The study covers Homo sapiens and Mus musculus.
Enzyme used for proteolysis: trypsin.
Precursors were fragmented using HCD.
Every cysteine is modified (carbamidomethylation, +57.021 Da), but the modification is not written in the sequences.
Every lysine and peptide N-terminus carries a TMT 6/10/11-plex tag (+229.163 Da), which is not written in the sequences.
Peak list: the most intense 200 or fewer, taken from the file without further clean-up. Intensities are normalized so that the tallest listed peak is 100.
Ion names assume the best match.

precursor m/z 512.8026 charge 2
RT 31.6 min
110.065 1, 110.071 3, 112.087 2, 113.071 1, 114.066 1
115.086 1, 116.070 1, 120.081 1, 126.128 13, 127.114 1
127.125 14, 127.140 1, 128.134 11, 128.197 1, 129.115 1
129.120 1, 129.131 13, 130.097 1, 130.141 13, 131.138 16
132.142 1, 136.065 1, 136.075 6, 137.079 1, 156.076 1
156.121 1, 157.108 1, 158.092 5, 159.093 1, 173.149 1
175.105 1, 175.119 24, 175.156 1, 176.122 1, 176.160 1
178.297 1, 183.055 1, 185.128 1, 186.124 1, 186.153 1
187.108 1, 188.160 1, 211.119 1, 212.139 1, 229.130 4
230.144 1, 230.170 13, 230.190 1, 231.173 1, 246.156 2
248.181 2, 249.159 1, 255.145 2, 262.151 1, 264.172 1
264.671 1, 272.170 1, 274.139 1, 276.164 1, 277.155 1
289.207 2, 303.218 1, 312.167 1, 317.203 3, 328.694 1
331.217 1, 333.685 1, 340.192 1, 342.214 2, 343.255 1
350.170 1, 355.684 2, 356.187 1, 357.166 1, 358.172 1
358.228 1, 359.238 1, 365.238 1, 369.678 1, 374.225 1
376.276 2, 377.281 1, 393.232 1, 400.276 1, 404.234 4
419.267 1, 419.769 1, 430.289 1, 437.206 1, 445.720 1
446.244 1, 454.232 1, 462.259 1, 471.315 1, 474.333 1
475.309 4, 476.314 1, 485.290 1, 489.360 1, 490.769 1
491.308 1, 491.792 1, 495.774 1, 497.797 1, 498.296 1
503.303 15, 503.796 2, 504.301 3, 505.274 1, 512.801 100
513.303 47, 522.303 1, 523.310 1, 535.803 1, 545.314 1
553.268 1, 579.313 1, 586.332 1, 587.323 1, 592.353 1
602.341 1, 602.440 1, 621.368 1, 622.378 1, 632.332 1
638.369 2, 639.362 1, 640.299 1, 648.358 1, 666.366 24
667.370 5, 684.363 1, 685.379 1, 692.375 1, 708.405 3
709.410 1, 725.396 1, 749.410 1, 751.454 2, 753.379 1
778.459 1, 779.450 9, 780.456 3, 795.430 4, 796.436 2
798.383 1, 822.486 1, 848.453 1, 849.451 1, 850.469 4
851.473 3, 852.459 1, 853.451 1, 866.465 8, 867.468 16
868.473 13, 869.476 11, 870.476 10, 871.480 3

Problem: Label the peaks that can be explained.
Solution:
immonium R-NH3: 112.087
reporter ion: 126.128
reporter ion: 127.125
reporter ion: 127.140
reporter ion: 128.134
immonium R: 129.115
reporter ion: 129.131
reporter ion: 130.141
reporter ion: 131.138
reporter ion iso1: 132.142
immonium Y: 136.075
immonium Y iso1: 137.079
y1-H2O: 157.108
y1-NH3: 158.092
y1: 175.119
y1 iso1: 176.122
internal-LA: 185.128
internal-SV: 187.108
y2-NH3: 229.130
intact tag: 230.170
intact tag iso1: 231.173
y2: 246.156
internal-YL-CO: 249.159
internal-YL: 277.155
a1: 289.207
b1: 317.203
y3-NH3: 342.214
internal-SVY: 350.170
y3: 359.238
b2: 404.234
a3: 475.309
a3 iso1: 476.314
b3-H2O: 485.290
b3: 503.303
parent-H2O 2+: 503.796
y4-NH3: 505.274
parent 2+: 512.801
parent 2+ iso1: 513.303
y4: 522.303
y4 iso1: 523.310
y5: 621.368
a4: 638.369
b4-H2O: 648.358
b4: 666.366
b4 iso1: 667.370
y6: 708.405
y6 iso1: 709.410
a5: 751.454
b5: 779.450
b5 iso1: 780.456

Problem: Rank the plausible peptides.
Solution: SSVYLAR
Certainty: confident, 99%
Other contenders: -

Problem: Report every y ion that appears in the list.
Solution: y1, y2, y3, y4, y5 and y6.

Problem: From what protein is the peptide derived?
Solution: Protein-tyrosine sulfotransferase 2 (Tpst2, O88856, Mus musculus), residues 164 to 170.